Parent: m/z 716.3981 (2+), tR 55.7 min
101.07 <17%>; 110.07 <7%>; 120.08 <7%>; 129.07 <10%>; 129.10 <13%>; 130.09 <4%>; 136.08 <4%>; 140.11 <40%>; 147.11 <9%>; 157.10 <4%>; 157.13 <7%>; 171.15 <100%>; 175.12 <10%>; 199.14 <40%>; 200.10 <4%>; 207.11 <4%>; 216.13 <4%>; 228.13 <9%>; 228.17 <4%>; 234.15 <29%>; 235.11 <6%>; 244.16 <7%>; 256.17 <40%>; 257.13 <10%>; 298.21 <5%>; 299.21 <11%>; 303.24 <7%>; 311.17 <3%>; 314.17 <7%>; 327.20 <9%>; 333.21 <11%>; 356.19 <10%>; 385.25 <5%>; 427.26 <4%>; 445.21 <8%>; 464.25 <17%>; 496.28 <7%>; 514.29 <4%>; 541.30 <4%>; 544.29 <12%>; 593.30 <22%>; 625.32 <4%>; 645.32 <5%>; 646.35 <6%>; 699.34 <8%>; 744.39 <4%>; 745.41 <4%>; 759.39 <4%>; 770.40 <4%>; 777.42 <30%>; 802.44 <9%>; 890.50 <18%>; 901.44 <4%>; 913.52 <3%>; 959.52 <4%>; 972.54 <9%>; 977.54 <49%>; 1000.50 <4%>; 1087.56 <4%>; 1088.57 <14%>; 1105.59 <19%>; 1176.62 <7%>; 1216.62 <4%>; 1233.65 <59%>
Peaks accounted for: 101.07 is imm(Q), 129.07 is int GA, 129.10 is y1-H2O, 130.09 is y1-NH3, 147.11 is y1, 157.10 is int VG, 171.15 is a2, 199.14 is b2, 200.10 is int AQ, 216.13 is y2-H2O, 228.13 is int VGA, 228.17 is a3, 234.15 is y2, 256.17 is b3, 257.13 is int GAQ, 298.21 is int LK[+56.0262], 299.21 is a4, 314.17 is int K[+56.0262]E, 327.20 is b4, 333.21 is y3, 356.19 is int VGAQ, 385.25 is int SLK[+56.0262], 427.26 is int LK[+56.0262]E, 445.21 is int K[+56.0262]EM, 464.25 is y4, 514.29 is int SLK[+56.0262]E, 544.29 is y9-H2O++, 593.30 is y5, 777.42 is y6, 890.50 is y7, 959.52 is y8-H2O, 977.54 is y8, 1088.57 is y9-NH3, 1105.59 is y9, 1216.62 is y11-NH3, 1233.65 is y11
Peptide: VVGAQSLK[+56.0262]EMVSK - 90%
Modifications: propionylation on K8 | Molecular formula: C62H110N16O20S | Calculated monoisotopic mass: 1430.7803 Da | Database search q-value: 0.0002 | Protein: 6-phosphogluconate dehydrogenase, decarboxylating (PGD, P52209) | Protein positions: 52-64 | Species: Homo sapiens | Observed mass: 1430.782 Da

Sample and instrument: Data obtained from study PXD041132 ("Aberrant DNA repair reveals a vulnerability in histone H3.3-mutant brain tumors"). Origin (species): Homo sapiens. Experimental condition: strain: U2OS; material: cells (histone gel bands from total extract). Protein cleavage by trypsin. Instrument: Q Exactive HF (fragmentation by HCD).